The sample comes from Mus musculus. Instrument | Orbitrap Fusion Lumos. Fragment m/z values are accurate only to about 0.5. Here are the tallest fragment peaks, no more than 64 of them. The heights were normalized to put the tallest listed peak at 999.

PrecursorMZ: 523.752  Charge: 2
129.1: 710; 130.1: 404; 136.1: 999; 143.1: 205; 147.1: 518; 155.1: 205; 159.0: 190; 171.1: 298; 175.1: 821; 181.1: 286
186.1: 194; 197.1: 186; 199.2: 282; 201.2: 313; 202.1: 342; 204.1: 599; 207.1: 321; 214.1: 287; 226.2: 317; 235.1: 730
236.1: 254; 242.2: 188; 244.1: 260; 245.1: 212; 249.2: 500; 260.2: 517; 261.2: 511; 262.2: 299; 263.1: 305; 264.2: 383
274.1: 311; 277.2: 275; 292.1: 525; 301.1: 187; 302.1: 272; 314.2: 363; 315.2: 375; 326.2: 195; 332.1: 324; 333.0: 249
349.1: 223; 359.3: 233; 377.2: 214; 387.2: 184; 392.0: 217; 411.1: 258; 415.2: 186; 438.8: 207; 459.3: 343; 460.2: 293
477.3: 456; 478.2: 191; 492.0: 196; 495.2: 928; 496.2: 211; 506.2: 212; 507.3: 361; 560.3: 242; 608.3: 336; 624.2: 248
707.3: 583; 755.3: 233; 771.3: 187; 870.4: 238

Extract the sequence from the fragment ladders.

The precursor at m/z 523.752, charge 2+, has a neutral mass of 1045.489 Da.

y series, C-terminal residue first, counted from water plus a proton (19.018):
y1 147.1: +128.1 = K/Q
y2 204.1: +57.0 = G
y3 332.1: +128.0 = K/Q
y4 495.2: +163.1 = Y
y5 608.3: +113.1 = L/I
y6 755.3: +147.0 = F
Step from the last y ion to MH+: 291.2 = a mass that would fit K/Q + Y

b series, read from the N-terminus, starting from a proton (1.007):
b? 235.1: +234.1 = a stretch that the mass alone does not identify
b? 292.1: +57.0 = G

Reading, N- to C-terminus: [gap 234.1]GFLY(K/Q)G(K/Q) (unresolved stretches are given as masses). Each L may be isoleucine.

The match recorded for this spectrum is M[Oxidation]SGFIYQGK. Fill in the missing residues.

- M[Oxidation]S: calculated 234.067, observed 234.1
The peptide's calculated mass is 1045.490 Da.

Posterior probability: 99%
Labelled peaks:
- immonium Y, 136.1
- y4, 495.2
- b2, 235.1
- y1-H2O, 129.1
- y2, 204.1
- b3, 292.1
- y1, 147.1
- a3, 264.2
- y3-H2O, 314.2
- y5, 608.3
- y3, 332.1
- a2, 207.1
- b3-H2O, 274.1
- a4, 411.1
- y6, 755.3
- y4 M+1, 496.2
- y2-H2O, 186.1